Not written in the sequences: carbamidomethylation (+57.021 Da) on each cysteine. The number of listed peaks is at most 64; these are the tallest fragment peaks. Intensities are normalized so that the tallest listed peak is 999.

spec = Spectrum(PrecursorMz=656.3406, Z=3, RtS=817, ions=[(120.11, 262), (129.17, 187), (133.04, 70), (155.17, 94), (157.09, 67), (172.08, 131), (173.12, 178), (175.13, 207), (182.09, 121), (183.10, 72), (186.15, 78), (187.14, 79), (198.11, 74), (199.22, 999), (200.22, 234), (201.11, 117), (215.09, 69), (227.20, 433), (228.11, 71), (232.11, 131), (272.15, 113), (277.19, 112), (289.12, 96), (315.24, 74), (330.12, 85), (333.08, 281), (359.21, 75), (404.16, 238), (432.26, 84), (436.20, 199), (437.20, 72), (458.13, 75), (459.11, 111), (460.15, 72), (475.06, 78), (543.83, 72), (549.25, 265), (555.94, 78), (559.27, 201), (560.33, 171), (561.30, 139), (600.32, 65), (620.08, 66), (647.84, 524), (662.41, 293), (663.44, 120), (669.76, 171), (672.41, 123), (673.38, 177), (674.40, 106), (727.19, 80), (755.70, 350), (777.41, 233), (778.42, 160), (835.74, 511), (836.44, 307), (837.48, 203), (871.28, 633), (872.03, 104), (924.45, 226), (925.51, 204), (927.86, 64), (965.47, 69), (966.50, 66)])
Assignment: LLACGDVEGKFDILFNR [near certain]
Modified residues: only the fixed ones | Calculated mass: 1965.9982 Da | Intensity explained: 48% | Backbone bonds with an ion: 13 of 16 | Residues whose order the peaks leave open: E8-K10
Fragment assignments: 120.11 -> F immonium | 157.09 -> y1-H2O | 175.13 -> y1 | 199.22 -> a2 | 227.20 -> b2 | 272.15 -> y2-NH3 | 289.12 -> y2 | 436.20 -> y3 | 437.20 -> y3 13C | 549.25 -> y4 | 620.08 -> y10^2 | 662.41 -> y5 | 663.44 -> y5 13C | 669.76 -> y11^2 | 727.19 -> y12^2 | 755.70 -> y13^2 | 777.41 -> y6 | 835.74 -> y14^2 | 871.28 -> y15^2 | 924.45 -> y7

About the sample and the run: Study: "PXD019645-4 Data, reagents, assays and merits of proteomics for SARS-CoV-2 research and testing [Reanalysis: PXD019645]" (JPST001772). Proteins were proteolysed with trypsin. Instrument used: Orbitrap Fusion Lumos. Low-resolution MS/MS; allow 0.5 m/z on fragment masses.